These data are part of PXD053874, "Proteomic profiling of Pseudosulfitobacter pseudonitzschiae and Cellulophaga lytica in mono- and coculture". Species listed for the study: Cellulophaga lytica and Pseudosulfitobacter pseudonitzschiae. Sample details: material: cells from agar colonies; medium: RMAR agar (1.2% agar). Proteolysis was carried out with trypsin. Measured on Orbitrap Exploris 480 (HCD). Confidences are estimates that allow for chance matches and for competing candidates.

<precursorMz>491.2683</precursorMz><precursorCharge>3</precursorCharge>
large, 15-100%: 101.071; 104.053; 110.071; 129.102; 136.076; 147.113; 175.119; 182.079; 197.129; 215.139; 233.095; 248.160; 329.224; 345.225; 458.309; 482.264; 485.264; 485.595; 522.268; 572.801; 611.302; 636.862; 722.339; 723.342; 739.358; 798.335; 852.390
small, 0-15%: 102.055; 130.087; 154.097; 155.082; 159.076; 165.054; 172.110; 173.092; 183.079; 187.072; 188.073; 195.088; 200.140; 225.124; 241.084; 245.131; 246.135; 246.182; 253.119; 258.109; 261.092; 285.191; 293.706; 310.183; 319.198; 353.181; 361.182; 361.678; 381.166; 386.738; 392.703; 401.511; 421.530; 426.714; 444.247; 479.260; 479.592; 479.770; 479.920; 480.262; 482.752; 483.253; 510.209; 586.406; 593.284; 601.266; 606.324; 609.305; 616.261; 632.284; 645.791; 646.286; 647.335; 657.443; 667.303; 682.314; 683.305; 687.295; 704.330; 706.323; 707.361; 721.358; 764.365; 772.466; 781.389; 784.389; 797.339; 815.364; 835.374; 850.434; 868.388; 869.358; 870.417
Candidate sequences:
1. QAKGEADDAKIGIR, confident
Mods: none | Chemical formula: C61H106N20O22 | Calculated monoisotopic mass: 1470.7791 Da | Error: +2.7 ppm | Bonds covered: 9 of 13 | Protein: Ribosome-recycling factor (frr, F0RC25) | Location: 119-132 | Measured neutral mass: 1470.783 Da | Order taken from the database: Q1-K3, G4-E5, G12-I13
Annotated peaks: y1+ 175.119, y3+ 345.225, y4+ 458.309, y5+ 586.406, y5++ 293.706, y6+ 657.443, y6++ 329.224, y7+ 772.466, y7++ 386.738, y8++ 444.247, y9++ 479.770, y11++ 572.801, y5-NH3++ 285.191, b2-NH3+ 183.079, b7-H2O+ 682.314, b7-NH3+ 683.305, b8-H2O+ 797.339, b9-H2O+ 868.388, b9-NH3+ 869.358, a1+ 101.071, a2+ 172.110, precursor-H2O+++ 485.264, precursor-NH3+++ 485.595, int GEA 258.109, E immonium 102.055